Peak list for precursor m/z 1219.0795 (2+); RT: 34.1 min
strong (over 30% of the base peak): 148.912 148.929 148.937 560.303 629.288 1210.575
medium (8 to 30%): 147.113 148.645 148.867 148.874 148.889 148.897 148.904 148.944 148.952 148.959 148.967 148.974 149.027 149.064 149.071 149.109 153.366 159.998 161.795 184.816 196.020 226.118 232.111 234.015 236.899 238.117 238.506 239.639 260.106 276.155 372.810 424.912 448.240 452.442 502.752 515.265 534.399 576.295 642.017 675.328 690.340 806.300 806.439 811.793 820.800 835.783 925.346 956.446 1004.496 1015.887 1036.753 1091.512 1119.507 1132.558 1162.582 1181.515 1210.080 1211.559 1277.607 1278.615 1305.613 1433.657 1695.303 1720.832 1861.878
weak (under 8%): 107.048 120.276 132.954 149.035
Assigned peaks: no ion series assigned
Match: unassigned

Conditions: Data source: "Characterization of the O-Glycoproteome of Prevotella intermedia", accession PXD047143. Organism: Prevotella intermedia ATCC 25611 = DSM 20706. Sample details: strain: ATCC 25611. The peptides result from digestion with trypsin. Mass spectrometer used: Orbitrap Fusion Lumos.